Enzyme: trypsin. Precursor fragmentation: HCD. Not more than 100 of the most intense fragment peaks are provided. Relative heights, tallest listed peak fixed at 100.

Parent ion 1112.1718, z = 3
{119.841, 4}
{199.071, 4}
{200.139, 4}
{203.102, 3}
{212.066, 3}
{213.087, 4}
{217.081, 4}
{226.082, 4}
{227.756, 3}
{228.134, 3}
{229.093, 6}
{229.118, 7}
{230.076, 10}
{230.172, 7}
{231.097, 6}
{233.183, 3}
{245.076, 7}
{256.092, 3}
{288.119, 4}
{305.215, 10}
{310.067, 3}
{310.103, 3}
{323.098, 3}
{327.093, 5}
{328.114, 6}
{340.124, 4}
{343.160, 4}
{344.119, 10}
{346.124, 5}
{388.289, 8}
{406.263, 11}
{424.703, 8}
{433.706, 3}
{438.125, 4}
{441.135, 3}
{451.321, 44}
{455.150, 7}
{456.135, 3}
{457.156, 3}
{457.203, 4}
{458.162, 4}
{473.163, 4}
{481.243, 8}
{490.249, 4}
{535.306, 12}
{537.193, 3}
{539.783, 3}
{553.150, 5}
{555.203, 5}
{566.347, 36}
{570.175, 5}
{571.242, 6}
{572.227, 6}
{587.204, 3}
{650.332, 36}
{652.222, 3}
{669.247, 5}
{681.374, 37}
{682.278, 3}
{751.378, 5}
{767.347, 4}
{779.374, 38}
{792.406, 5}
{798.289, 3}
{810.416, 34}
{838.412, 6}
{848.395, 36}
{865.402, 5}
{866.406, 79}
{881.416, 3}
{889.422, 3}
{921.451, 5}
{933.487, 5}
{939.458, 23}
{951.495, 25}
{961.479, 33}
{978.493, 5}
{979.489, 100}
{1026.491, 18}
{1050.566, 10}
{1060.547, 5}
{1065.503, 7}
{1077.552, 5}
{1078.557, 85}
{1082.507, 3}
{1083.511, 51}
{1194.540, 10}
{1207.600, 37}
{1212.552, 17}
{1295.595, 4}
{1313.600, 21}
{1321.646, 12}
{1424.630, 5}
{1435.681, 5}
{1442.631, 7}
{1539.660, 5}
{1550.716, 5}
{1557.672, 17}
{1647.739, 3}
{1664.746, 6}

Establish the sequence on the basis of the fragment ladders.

The 3+ precursor ion, m/z 1112.1718, has neutral mass 3333.494 Da.

Beginning at water plus a proton (19.018), read the y ions from the C-terminus:
y1 451.321: +432.303 = K(+304.21)
y2 566.347: +115.026 = D
y3 681.374: +115.027 = D
y4 810.416: +129.042 = E
y5 939.458: +129.042 = E
y6 1026.491: +87.033 = S
y7 1083.511: +57.020 = G
y8 1212.552: +129.041 = E
y9 1313.600: +101.048 = T
y11 1557.672: +244.072 = a gap, perhaps D + E, or M(+15.99) + P
Remaining mass between the last y ion and MH+: 1776.83 = a gap that this step does not resolve

b ladder from the N-terminus, baseline proton = 1.007:
b1 406.263: +405.256 = T with the terminal +304.21
b2 535.306: +129.043 = E
b3 650.332: +115.026 = D
b4 779.374: +129.042 = E
b5 866.406: +87.032 = S
b6 979.489: +113.083 = L/I
b7 1078.557: +99.068 = V
b8 1207.600: +129.043 = E
b9 1321.646: +114.046 = N
b10 1435.681: +114.035 = N
b11 1550.716: +115.035 = D
b12 1664.746: +114.030 = N

b 1664.746 plus y 1557.672 differs from the neutral mass plus two protons by 113.09 = L/I

Together the steps give (tmtpro)-TEDESLVENNDNL<244.072>TEGSEEDDK(tmtpro), with each open stretch written as its mass. L = Leu or Ile.

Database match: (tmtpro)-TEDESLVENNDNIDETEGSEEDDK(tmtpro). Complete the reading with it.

The gap of 244.072 is DE, calculated 244.070.
The peptide's calculated mass is 3333.499 Da.

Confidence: near certain
Annotation: 979.49 b6, 1078.56 b7, 866.41 b5, 1083.51 y7, 451.32 y1, 779.37 b4, 681.37 y3, 1207.60 b8, 650.33 b3, 848.40 b5-18, 566.35 y2, 810.42 y4, 961.48 b6-18, 951.50 a6, 939.46 y5, 1313.60 y9, 1026.49 y6, 1557.67 y11, 1212.55 y8, 1321.65 b9, 535.31 b2, 406.26 b1, 344.12 int(NND), 305.22 whole tag, 1194.54 y8-18, 230.08 int(ND), 1050.57 a7, 245.08 int(ED), 1065.50 y7-18, 229.12 int(VE), 231.10 int(ET), 229.09 int(NN), 328.11 int(DET-18), 838.41 a5, 1664.75 b12, 792.41 y4-18, 921.45 y5-18, 1060.55 b7-18, 1539.66 y11-18, 1424.63 y10-18, 751.38 a4, 1435.68 b10, 346.12 int(DET), 1550.72 b11, 199.07 int(ES-18), 217.08 int(ES), 213.09 int(ET-18), 343.16 int(VEN), 200.14 int(NI-28), 458.16 int(NNDN), 1295.60 y9-18, 473.16 int(ENND), 457.20 int(VENN), 288.12 int(TEG), 203.10 int(ET-28), 1647.74 b12-17, 228.13 int(NI)